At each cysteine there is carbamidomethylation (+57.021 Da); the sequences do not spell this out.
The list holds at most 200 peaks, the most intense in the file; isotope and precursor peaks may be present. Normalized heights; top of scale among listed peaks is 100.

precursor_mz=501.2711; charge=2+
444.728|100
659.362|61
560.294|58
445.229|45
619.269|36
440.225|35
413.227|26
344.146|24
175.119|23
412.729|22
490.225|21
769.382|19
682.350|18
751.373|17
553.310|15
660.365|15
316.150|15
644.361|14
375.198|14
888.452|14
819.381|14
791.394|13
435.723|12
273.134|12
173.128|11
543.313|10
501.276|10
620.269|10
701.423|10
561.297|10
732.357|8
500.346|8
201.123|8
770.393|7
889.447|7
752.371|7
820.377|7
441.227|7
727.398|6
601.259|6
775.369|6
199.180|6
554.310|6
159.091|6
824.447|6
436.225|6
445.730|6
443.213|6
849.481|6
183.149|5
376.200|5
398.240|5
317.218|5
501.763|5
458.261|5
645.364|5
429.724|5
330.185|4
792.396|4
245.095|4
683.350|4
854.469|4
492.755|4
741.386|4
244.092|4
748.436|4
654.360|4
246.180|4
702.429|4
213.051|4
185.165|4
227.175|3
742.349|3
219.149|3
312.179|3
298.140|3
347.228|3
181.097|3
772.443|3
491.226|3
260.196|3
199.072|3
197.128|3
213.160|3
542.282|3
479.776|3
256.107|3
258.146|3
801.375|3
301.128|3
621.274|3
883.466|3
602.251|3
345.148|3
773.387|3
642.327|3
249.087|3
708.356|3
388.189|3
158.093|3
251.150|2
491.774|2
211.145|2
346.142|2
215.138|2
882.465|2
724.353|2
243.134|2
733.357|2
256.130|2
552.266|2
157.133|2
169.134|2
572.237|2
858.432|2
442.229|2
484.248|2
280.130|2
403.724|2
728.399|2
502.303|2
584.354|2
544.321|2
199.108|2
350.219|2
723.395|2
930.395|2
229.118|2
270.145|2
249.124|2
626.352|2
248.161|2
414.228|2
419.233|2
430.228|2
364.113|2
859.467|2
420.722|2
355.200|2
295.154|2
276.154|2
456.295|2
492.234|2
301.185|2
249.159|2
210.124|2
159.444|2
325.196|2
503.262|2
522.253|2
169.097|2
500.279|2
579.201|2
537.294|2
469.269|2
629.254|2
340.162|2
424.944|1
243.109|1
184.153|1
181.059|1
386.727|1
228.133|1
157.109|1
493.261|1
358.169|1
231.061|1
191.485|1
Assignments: 260.20 = y2+ +LK, 317.22 = y3+ +G, 543.31 = y5+ +PE, 644.36 = y6+ +T, 791.39 = y7+ +M(+15.99), 888.45 = y8+ +P, 444.73 = y8++, 211.15 = b2+ +IP, 742.35 = b7+, 626.35 = y6-H2O+, 727.40 = y7-CH4SO+, 773.39 = y7-H2O+, 824.45 = y8-CH4SO+, 412.73 = y8-CH4SO++, 435.72 = y8-H2O++, 183.15 = a2+, 330.19 = a3+, 469.27 = precursor-CH4SO++, 492.76 = precursor-NH3++, 346.14 = internal PM(+15.99)T, 572.24 = internal PM(+15.99)TPE, 184.15 = a2+ isotope, 436.23 = y8-H2O++ isotope, 445.23 = y8++ isotope, 445.73 = y8++ 2nd isotope, 493.26 = precursor-NH3++ isotope, 544.32 = y5+ isotope, 645.36 = y6+ isotope, 728.40 = y7-CH4SO+ isotope, 792.40 = y7+ isotope
Candidate: IPM(+15.99)TPEGLK 99%
Monoisotopic mass: 1000.5263 Da
Error: +1.3 ppm
Explained intensity: 27%
Bond coverage: 6 of 8
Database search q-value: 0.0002
Neutral mass: 1000.528 Da
Order taken from the database: P5-E6, L8-K9
Probable co-eluting peptide: RPADIESLEDAER/3 at m/z 500.91, with 175.12 = y1+, 325.20 = b3+, 375.20 = y3+, 440.23 = b4+, 490.23 = y4+, 553.31 = b5+, 619.27 = y5+, 682.35 = b6+, 732.36 = y6+, 769.38 = b7+, 819.38 = y7+, 882.47 = b8+

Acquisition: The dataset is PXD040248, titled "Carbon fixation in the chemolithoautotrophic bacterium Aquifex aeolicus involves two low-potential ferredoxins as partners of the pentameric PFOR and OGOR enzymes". Taxonomy: Aquifex aeolicus. The sample: strain: VF5; material: cells; medium: SME mineral medium with thiosulfate under H2/CO2; time: late exponential phase; extract: total protein extract (5% SDS), S-Trap digestion. Proteolysis was carried out with trypsin. Precursors were fragmented using HCD; instrument: Q Exactive.